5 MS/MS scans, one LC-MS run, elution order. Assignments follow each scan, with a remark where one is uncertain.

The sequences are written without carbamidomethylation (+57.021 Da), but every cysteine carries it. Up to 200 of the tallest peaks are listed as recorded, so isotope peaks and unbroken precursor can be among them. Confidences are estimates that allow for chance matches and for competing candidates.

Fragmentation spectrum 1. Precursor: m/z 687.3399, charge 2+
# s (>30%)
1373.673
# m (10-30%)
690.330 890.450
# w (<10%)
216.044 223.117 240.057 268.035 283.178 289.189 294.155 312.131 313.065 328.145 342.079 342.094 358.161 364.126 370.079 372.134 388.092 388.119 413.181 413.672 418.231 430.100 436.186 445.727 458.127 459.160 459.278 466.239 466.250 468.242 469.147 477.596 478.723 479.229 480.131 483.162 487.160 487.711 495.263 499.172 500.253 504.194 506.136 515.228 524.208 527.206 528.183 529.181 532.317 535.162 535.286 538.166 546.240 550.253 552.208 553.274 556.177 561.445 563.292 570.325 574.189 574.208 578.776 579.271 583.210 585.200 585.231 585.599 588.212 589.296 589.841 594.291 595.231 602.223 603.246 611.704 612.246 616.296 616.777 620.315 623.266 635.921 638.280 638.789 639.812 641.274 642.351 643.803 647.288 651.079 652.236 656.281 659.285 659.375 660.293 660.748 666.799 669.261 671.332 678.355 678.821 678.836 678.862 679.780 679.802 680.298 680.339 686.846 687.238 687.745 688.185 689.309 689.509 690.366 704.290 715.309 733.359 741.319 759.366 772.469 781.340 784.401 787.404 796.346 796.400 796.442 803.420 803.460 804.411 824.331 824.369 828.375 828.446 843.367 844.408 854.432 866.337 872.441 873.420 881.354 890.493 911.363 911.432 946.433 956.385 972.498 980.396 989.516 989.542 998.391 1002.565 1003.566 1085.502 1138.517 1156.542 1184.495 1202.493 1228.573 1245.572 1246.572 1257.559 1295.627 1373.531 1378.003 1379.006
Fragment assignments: 289.189 y3 +AAK, 418.231 y4 +E, 659.375 y6 +QL, 772.469 y7 +L, 1002.565 y9 +TE, 1245.572 y10 +Y[Phospho], 372.134 b2 +KY[Phospho], 602.223 b4 +TE, 715.309 b5 +L, 358.161 b5^2, 843.367 b6 +Q, 478.723 b7^2 +L, 1085.502 b8 +E, 1156.542 b9 +A, 578.776 b9^2, 642.351 y6-NH3, 1228.573 y10-NH3, 585.200 b4-NH3, 413.181 b6-H2O^2, 413.672 b6-NH3^2, 1138.517 b9-H2O, 678.836 precursor-NH3^2, 1373.673 precursor, 216.044 imm(Y(ph)), 479.229 b7^2 13C, 1003.566 y9 13C
Putative peptide: KY[Phospho]TELQLEAAK (85%)

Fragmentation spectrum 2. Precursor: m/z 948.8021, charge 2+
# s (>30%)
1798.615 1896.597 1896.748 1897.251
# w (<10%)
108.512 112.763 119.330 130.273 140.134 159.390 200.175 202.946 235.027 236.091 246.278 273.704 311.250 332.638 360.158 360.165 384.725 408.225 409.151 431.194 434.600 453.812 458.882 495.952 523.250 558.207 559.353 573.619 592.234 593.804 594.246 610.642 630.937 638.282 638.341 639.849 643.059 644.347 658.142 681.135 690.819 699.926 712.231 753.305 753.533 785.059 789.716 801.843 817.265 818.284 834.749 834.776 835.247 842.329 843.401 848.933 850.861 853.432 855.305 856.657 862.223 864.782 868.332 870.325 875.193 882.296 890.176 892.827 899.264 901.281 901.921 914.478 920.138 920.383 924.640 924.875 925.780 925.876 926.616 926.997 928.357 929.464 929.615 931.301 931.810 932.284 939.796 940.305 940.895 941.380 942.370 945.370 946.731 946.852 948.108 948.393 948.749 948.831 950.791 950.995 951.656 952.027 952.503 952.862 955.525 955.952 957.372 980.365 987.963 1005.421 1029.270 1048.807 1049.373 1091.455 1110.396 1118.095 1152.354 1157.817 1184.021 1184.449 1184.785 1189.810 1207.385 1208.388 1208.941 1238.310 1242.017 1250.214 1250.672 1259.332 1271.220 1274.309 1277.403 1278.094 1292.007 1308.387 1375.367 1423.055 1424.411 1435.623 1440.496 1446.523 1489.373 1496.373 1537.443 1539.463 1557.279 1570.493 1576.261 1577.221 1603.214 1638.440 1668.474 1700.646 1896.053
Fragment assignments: 408.225 y3 +FNK, 523.250 y4 +D, 638.282 y5 +D, 753.305 y6 +D, 868.332 y7 +D, 1207.385 y10 +GS[Phospho]D, 1537.443 y12 +Y[Phospho]S, 1668.474 y13 +M, 834.749 y13^2, 899.264 y14^2 +E, 360.158 b3 +VEM, 1029.270 b8, 1259.332 b10 +DD, 1489.373 b12 +DD, 1277.403 y11-NH3, 1570.493 y13-H3PO4, 931.301 b8-H3PO4, 939.796 precursor-H2O^2, 1896.597 precursor, 835.247 y13^2 13C, 940.305 precursor-H2O^2 13C, 1208.388 y10 13C
Putative peptide: VEMY[Phospho]SGS[Phospho]DDDDDFNK (55%); else VEMYS[Phospho]GS[Phospho]DDDDDFNK (25%); else VEMY[Phospho]S[Phospho]GSDDDDDFNK (10%)

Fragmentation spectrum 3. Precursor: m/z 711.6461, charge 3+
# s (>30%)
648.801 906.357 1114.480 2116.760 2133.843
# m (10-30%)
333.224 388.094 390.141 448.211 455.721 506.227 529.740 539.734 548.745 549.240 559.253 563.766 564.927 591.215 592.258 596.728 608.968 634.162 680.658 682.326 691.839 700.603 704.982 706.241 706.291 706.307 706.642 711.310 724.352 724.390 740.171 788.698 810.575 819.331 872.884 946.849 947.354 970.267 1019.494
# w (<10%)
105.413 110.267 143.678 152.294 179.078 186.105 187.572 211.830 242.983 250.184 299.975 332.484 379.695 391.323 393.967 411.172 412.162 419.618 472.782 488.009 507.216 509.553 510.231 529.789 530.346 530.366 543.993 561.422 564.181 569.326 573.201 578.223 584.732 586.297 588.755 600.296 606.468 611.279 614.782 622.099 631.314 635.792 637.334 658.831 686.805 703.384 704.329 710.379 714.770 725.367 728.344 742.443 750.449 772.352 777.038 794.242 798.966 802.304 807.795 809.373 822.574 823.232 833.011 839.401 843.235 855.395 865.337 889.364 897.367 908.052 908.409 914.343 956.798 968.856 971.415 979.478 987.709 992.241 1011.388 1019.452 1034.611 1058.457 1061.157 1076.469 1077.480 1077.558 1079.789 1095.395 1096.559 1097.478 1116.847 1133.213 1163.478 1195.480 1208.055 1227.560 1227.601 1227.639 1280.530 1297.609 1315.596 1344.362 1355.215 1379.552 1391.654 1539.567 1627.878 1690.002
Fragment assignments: 390.141 y2 +Y[Phospho]K, 591.215 y4 +NS, 706.241 y5 +D, 819.331 y6 +L, 906.357 y7 +S, 1019.452 y8 +I, 510.231 y8^2, 1076.469 y9 +G, 1163.478 y10 +S, 637.334 b6, 724.352 b7 +S, 855.395 b8 +M, 1114.480 b11 +DSG, 1227.560 b12 +I, 573.201 y4-H2O, 802.304 y6-NH3, 1058.457 y9-H2O, 529.740 y9-H2O^2, 548.745 b11-H2O^2, 648.801 b13-H2O^2, 1077.480 y9 13C
Putative peptide: IIHGSESMDSGISLDNSY[Phospho]K (99%)

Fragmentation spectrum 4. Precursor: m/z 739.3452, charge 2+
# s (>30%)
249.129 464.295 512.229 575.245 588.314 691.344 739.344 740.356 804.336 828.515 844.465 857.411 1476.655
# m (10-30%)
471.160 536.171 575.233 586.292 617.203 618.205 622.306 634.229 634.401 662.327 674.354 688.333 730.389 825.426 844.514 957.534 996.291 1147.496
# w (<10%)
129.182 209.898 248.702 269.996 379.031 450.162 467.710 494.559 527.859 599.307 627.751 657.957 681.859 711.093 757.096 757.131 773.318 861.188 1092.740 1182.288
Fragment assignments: 674.354 y6, 844.465 y8 +GL, 957.534 y9 +I, 634.229 b4, 804.336 b6 +GL, 617.203 b4-NH3, 739.344 precursor^2
Putative peptide: YNY[Phospho]IGLSQGNLR (60%); else Y[Phospho]NYIGLSQGNLR (25%)

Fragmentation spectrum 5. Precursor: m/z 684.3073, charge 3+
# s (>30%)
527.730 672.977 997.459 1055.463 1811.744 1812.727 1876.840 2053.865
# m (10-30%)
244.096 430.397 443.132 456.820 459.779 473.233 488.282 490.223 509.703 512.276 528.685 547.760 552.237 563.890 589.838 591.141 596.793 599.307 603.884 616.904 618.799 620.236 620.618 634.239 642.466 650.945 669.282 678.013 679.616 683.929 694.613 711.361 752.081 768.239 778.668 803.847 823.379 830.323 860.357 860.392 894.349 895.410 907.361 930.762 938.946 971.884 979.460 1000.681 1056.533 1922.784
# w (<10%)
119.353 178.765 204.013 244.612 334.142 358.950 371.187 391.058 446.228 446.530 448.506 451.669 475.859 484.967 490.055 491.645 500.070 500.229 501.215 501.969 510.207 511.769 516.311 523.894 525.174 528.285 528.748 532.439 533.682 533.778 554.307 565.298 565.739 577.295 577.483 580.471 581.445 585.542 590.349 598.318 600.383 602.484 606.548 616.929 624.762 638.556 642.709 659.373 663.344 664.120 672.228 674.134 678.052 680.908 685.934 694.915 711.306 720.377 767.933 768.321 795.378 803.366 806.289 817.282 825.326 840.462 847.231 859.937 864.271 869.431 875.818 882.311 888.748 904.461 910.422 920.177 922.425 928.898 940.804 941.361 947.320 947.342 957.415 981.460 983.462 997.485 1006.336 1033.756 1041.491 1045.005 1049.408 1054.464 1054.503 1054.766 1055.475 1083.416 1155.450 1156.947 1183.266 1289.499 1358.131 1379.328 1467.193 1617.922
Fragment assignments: 488.282 y4, 860.357 y6 +Y[Phospho]E, 957.415 y7 +P, 1054.464 y8 +P, 527.730 y8^2, 803.366 y13^2, 895.410 y15^2 +AL, 1876.840 y16 +S, 446.228 b5, 997.459 b10, 547.760 b11^2 +P, 599.307 y5-H2O, 244.096 b3-H2O, 979.460 b10-H2O, 490.223 b10-H2O^2
Putative peptide: SSSALGDHLEPPY[Phospho]EIEAR (90%)

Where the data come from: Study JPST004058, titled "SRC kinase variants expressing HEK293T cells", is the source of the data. Source species: Homo sapiens. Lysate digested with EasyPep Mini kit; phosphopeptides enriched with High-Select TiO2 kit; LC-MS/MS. Recorded for this sample: strain: HEK293T; material: cell lysate; extract: TiO2 phosphopeptide enrichment. Digestion was done with trypsin.